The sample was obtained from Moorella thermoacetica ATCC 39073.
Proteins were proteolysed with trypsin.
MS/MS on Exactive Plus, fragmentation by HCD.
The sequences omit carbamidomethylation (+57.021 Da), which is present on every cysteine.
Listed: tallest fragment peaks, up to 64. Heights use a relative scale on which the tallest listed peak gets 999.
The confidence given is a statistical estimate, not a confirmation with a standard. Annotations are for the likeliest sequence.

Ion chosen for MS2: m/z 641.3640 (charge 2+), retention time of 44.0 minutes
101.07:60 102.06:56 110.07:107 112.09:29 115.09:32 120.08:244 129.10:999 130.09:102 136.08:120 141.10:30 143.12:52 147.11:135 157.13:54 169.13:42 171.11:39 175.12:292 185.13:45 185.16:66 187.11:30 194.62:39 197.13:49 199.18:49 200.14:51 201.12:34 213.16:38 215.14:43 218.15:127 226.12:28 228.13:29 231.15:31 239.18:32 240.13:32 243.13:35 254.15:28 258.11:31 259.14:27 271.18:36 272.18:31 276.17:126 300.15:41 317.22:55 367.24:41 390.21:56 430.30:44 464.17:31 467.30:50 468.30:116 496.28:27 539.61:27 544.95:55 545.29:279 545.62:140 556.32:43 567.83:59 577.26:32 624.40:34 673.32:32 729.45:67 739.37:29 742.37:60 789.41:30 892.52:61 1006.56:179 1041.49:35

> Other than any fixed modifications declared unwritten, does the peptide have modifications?
No, none.

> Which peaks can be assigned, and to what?
y(1) = 147.11; y(2) = 218.15; y(3) = 317.22; y(4) = 430.30; y(7) = 729.45; y(8) = 892.52; y(9) = 1006.56; y(10)++ = 567.83; b(2) = 276.17; b(3) = 390.21; y(1)-H2O = 129.10; y(1)-NH3 = 130.09; y(2)-H2O = 200.14; y(2)-NH3 = 201.12; b(2)-NH3 = 259.14; internal-GEI = 300.15; internal-NYGE = 464.17; imm(E) = 102.06; imm(F) = 120.08; imm(Y) = 136.08

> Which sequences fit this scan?
FKNYGEILVAK - high

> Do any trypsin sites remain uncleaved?
No cut occurred after K2, so the count is 1.

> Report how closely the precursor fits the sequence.
The deviation from the calculated m/z of 641.3637 is +0.4 ppm.

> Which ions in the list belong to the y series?
y1, y2, y3, y4, y7, y8, y9 and y10.